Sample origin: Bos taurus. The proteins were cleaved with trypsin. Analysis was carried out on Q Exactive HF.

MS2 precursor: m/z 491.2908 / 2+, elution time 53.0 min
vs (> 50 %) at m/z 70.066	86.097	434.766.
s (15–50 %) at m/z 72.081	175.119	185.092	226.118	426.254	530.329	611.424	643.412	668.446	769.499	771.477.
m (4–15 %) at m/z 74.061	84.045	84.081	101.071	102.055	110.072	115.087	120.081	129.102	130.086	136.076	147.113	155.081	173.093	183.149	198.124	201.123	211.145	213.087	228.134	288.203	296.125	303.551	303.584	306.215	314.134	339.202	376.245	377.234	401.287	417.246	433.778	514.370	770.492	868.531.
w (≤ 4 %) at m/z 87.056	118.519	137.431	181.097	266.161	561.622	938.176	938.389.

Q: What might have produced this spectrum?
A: DPTGPLLLR
Match confidence: confident

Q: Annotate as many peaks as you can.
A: 70.066 P immonium, 74.061 T immonium, 86.097 L/I immonium, 155.081 int. GP, 175.119 y1, 185.092 a2, 213.087 b2, 288.203 y2, 296.125 b3-H2O, 306.215 y5^2+, 314.134 b3, 376.245 y7-H2O^2+, 401.287 y3, 433.778 y8^2+, 514.370 y4, 611.424 y5, 668.446 y6, 769.499 y7
Further peaks fit a co-eluting peptide: IPQLLLER [z=2] - 211.145 b2, 339.202 b3, 417.246 y3, 530.329 y4, 643.412 y5, 771.477 y6